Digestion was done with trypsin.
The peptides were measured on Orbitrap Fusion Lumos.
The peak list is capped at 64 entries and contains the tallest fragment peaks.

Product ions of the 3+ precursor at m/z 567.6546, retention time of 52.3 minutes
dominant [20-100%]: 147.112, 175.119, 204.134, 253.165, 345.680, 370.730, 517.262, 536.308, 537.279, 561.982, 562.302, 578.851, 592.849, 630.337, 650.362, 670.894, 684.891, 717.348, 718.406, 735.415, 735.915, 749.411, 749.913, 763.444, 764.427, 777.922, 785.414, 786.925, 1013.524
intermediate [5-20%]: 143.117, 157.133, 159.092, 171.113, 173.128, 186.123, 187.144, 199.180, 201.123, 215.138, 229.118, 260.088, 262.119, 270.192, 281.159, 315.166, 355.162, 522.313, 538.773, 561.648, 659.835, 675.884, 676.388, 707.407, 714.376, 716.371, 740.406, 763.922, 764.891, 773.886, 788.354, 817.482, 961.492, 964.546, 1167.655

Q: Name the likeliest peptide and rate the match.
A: LRLSNRPAYLPSEGK (very high)

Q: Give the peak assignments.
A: y1+ at 147.112 | y2+ at 204.134 | y5+ at 517.262 | y9+ at 961.492 | y12++ at 659.835 | b2+ at 270.192 | b6++ at 370.730 | b9++ at 536.308 | b10++ at 592.849 | b12++ at 684.891 | b13++ at 749.411 | b14++ at 777.922 | y2-H2O+ at 186.123 | y3-H2O+ at 315.166 | b2-NH3+ at 253.165 | b10-NH3+ at 1167.655 | b12-H2O++ at 675.884 | b13-H2O++ at 740.406 | p-H2O+++ at 561.648 | p-NH3+++ at 561.982 | int. LS-CO at 173.128 | int. LS at 201.123 | b12-H2O++ 13C at 676.388 | b13++ 13C at 749.913

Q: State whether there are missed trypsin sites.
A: 1 in total, after R2.

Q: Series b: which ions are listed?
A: b2, b6, b9, b10, b12, b13 and b14.